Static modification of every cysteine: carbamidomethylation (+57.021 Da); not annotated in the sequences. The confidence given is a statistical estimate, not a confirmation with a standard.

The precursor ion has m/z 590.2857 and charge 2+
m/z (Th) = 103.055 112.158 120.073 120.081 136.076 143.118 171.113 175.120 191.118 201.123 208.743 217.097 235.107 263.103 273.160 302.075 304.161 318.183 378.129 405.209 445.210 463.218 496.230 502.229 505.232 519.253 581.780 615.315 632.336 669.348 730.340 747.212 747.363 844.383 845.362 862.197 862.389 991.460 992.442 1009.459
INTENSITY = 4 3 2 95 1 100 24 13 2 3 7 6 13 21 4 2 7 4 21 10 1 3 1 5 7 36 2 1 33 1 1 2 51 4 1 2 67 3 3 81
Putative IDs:
1) GIFDDLNTER 0.99
Calculated monoisotopic mass: 1178.5568 Da
Intensity explained: 92%
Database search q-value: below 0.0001
Measured neutral mass: 1178.557 Da
Fragment matches: {"120.08": "F immonium", "143.12": "a2+", "171.11": "b2+", "175.12": "y1+", "235.11": "int(FD-CO)", "263.10": "int(FD)", "304.16": "y2+", "318.18": "b3+", "378.13": "int(FDD)", "405.21": "y3+", "496.23": "y8-H2O++", "502.23": "y4-NH3+", "505.23": "y8++", "519.25": "y4+", "615.32": "y5-NH3+", "632.34": "y5+", "730.34": "y6-NH3+", "747.36": "y6+", "844.38": "y7-H2O+", "845.36": "y7-NH3+", "862.39": "y7+", "1009.46": "y8+"}

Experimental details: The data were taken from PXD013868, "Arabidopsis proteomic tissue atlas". The analysed material came from Arabidopsis thaliana. The sample: strain: Columbia-0; genotype: wild type. Peptides were generated by digestion with trypsin. Measured on Q Exactive HF (HCD).